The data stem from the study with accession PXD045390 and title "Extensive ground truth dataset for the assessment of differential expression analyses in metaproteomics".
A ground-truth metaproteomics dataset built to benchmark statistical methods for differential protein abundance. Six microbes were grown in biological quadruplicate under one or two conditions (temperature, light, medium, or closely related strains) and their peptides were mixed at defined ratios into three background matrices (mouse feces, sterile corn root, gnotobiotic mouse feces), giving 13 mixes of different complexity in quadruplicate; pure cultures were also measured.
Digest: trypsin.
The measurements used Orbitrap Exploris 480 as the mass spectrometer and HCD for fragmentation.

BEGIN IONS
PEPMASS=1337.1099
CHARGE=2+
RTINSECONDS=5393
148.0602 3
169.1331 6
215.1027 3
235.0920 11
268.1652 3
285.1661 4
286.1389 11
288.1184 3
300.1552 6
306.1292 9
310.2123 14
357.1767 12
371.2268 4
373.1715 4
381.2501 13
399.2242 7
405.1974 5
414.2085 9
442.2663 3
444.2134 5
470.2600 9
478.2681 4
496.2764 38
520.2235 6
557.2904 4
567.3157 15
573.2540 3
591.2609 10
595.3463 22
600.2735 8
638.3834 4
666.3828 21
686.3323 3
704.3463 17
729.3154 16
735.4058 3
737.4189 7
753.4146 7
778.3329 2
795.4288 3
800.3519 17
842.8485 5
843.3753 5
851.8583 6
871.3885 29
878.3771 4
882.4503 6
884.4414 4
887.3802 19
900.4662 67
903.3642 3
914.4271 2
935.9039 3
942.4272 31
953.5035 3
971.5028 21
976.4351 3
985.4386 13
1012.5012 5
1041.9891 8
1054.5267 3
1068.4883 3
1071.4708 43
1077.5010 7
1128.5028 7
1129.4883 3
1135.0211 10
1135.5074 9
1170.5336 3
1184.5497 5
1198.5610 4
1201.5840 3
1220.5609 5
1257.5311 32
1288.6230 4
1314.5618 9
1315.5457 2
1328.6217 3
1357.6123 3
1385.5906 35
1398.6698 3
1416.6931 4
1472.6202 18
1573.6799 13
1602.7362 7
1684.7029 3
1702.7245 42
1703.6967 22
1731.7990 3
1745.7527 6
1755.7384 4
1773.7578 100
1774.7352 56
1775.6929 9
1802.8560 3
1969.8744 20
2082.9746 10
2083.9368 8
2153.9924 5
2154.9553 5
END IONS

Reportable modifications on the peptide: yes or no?
No modification to report.

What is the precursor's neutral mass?
The calculation (m/z − 1.00728) × 2 returns 2672.205 Da.

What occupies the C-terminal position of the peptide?
That is glutamate (E).

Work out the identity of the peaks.
- 148.06: y(1)
- 235.09: y(2)
- 306.13: y(3)
- 405.20: y(4)
- 520.22: y(5)
- 591.26: y(6)
- 704.35: y(7)
- 900.47: y(9)
- 971.50: y(10)
- 1201.58: y(12)
- 1288.62: y(13)
- 1416.69: y(15)
- 1602.74: y(17)
- 1731.80: y(18)
- 285.17: b(3)
- 414.21: b(4)
- 600.27: b(6)
- 729.32: b(7)
- 800.35: b(8)
- 871.39: b(9)
- 942.43: b(10)
- 1071.47: b(11)
- 1128.50: b(12)
- 1257.53: b(13)
- 1314.56: b(14)
- 1385.59: b(15)
- 1472.62: b(16)
- 1573.68: b(17)
- 1702.72: b(18)
- 851.86: b(18)(2+)
- 1773.76: b(19)
- 887.38: b(19)(2+)
- 935.90: b(20)(2+)
- 1969.87: b(21)
- 985.44: b(21)(2+)
- 2082.97: b(22)
- 1041.99: b(22)(2+)
- 2153.99: b(23)
- 1077.50: b(23)(2+)
- 1135.02: b(24)(2+)
- 1184.55: b(25)(2+)
- 288.12: y(3)-H2O
- 573.25: y(6)-H2O
- 686.33: y(7)-H2O
- 882.45: y(9)-H2O
- 953.50: y(10)-H2O
- 1398.67: y(15)-H2O
- 778.33: b(17)-H2O(2+)
- 1684.70: b(18)-H2O
- 842.85: b(18)-H2O(2+)
- 1755.74: b(19)-H2O
- 878.38: b(19)-H2O(2+)
- 976.44: b(21)-H2O(2+)
- 1068.49: b(23)-H2O(2+)
- 914.43: a(10)
- 1745.75: a(19)
- 215.10: internal DV
- 268.17: internal APV
- 286.14: internal ADV
- 300.16: internal LAD
- 310.21: internal PVL
- 357.18: internal ADVA
- 373.17: internal DVAS
- 381.25: internal APVL
- 399.22: internal VLAD
- 496.28: internal PVLAD
- 595.35: internal PVLADV

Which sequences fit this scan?
RGAEGEEAAAEGEGASTEAPVLADVASE
How sure: secure

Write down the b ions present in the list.
b3, b4, b6, b7, b8, b9, b10, b11, b12, b13, b14, b15, b16, b17, b18, b19, b20, b21, b22, b23, b24 and b25.

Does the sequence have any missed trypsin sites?
The enzyme failed to cut after R1, giving a count of 1.

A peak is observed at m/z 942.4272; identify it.
Peak at m/z 942.4272, assigned b(10): the first 10 residues (RGAEGEEAAA), charge 1+.